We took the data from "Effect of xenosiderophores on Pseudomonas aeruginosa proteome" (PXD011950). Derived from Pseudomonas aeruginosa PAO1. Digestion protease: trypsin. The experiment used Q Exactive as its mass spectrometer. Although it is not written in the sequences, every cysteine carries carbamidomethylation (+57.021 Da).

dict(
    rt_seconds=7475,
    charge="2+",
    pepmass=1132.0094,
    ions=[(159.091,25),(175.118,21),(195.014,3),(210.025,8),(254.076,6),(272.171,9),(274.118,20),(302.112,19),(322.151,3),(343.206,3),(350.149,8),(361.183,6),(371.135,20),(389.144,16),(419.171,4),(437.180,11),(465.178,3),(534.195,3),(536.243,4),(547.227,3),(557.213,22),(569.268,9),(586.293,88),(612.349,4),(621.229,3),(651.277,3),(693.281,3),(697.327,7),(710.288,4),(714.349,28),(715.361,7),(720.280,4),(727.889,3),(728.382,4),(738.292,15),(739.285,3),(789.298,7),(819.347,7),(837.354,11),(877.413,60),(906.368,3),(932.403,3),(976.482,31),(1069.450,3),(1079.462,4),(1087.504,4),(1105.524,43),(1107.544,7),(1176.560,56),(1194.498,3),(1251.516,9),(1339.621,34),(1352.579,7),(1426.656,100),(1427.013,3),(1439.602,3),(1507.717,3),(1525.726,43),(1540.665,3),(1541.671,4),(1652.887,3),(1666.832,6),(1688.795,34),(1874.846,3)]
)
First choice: DWSWYVSYAEVYQPQADR [firm, 99%]
Calculated mass: 2262.0018 Da
Error: +1.1 ppm
Cleavages seen: 14 of 17
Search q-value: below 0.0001
Protein: Fe(3+)-pyochelin receptor (fptA, P42512)
Protein's organism: Pseudomonas aeruginosa
Observed mass: 2262.004 Da
Residues the ladder does not order: D1-W2, P14-Q15, A16-D17
Interpreted peaks:
ion	m/z
W immonium	159.09
y1	175.12
a2	274.12
b2	302.11
WY-CO internal	322.15
WY internal	350.15
y3	361.18
b3-H2O	371.14
b3	389.14
SWY-H2O internal	419.17
SWY internal	437.18
b4-H2O	557.21
y5-NH3	569.27
y5	586.29
y6-NH3	697.33
a5	710.29
y6	714.35
b5-H2O	720.28
b5	738.29
b6-H2O	819.35
b6	837.35
y7	877.41
b7-H2O	906.37
y8	976.48
y9-H2O	1087.50
y9	1105.52
y10	1176.56
y11	1339.62
y12	1426.66
y13-H2O	1507.72
y13	1525.73
y14	1688.80